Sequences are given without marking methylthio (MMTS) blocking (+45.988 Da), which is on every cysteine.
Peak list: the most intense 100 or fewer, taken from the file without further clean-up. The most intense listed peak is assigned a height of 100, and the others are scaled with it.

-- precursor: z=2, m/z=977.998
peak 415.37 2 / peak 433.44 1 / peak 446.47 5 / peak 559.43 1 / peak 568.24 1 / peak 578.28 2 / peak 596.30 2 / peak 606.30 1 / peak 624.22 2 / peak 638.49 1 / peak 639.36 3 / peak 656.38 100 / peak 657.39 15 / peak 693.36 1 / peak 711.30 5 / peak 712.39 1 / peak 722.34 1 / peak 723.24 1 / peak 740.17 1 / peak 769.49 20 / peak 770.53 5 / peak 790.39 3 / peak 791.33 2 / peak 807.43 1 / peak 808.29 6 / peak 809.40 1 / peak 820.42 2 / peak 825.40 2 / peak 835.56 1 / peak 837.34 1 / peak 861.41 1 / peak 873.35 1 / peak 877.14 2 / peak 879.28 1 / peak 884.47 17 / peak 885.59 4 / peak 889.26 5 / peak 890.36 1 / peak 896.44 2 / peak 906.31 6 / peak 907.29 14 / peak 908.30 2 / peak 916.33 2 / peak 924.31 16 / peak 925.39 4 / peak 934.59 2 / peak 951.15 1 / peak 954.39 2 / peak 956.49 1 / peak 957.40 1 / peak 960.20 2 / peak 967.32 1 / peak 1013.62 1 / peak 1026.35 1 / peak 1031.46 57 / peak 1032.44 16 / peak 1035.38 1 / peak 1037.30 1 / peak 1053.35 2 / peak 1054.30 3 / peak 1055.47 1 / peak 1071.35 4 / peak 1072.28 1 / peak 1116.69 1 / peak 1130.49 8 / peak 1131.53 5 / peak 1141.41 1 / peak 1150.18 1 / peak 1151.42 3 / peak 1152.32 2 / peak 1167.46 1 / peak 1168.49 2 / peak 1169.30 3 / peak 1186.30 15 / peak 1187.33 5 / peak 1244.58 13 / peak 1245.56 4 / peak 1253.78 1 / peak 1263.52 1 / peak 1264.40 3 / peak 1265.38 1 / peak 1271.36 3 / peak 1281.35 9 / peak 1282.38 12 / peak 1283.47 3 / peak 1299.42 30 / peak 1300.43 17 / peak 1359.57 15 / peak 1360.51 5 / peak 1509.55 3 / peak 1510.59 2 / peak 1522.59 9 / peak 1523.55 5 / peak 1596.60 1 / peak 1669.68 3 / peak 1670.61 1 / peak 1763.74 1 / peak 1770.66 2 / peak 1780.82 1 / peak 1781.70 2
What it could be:
  SPTFYDNVFDIPISALR: very high
Mods: none; Elemental formula: C91H135N21O27; Monoisotopic mass: 1953.9836 Da; Bond coverage: 10 of 16; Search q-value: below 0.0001; Organism: Bemisia tabaci; Residues whose order the peaks leave open: S1-T3, P12-I13, S14-R17
Annotated peaks: b5 at 596.30, y6-17 at 639.36, y6 at 656.38, y6 iso1 at 657.39, b6 at 711.30, b6 iso1 at 712.39, y7 at 769.49, y7 iso1 at 770.53, b7-17 at 808.29, b7-17 iso1 at 809.40, y8 at 884.47, y8 iso1 at 885.59, b8-18 at 906.31, b8-17 at 907.29, b8-17 iso1 at 908.30, b8 at 924.31, b8 iso1 at 925.39, y9 at 1031.46, y9 iso1 at 1032.44, b9-17 at 1054.30, b9-17 iso1 at 1055.47, b9 at 1071.35, b9 iso1 at 1072.28, y10 at 1130.49, y10 iso1 at 1131.53, b10-17 at 1169.30, b10 at 1186.30, b10 iso1 at 1187.33, y11 at 1244.58, y11 iso1 at 1245.56, b11-18 at 1281.35, b11-17 at 1282.38, b11-17 iso1 at 1283.47, b11 at 1299.42, b11 iso1 at 1300.43, y12 at 1359.57, y12 iso1 at 1360.51, b13 at 1509.55, b13 iso1 at 1510.59, y13 at 1522.59, y13 iso1 at 1523.55, y14 at 1669.68, y14 iso1 at 1670.61

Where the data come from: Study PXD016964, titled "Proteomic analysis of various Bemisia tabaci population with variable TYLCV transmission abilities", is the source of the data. Sampled organism(s): Bemisia tabaci. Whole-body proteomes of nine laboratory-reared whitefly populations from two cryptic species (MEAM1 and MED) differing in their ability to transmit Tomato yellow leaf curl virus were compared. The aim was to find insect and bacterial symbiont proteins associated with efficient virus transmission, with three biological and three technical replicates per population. Proteolytic enzyme: trypsin. Recorded on LTQ Orbitrap Velos. Fragments were measured at unit resolution, so match them within 0.5 m/z.